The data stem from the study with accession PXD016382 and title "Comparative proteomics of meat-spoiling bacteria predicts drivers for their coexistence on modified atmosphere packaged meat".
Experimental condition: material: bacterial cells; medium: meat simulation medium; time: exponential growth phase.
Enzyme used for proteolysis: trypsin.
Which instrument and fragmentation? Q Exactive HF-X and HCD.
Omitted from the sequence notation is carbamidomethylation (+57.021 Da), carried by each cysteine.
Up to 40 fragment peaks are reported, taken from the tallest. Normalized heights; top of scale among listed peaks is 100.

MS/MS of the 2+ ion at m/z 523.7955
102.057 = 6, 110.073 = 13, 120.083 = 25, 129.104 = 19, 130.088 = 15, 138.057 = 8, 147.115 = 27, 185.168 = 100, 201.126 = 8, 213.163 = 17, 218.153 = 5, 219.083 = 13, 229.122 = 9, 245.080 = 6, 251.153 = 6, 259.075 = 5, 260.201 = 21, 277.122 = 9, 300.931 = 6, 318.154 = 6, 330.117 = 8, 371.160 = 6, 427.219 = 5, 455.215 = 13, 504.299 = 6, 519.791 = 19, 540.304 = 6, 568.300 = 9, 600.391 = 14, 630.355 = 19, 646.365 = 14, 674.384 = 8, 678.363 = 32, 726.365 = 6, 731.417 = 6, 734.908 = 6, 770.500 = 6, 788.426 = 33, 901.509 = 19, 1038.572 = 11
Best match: EM[Oxidation]AVALLQR
Probability: 0.90
Mods: oxidation on M2 | Calculated monoisotopic mass: 1045.5590 Da | Error: +16.6 ppm | Matched intensity: 7% | Bonds covered: 2 of 8 | Precursor neutral mass: 1045.576 Da | Order not fixed by the main ion series: E1-M2, A3-V4, A5-R9
Interpreted peaks: 102.057: a1; 259.075: b2-H2O; 330.117: b3-H2O; 600.391: y5; 770.500: y7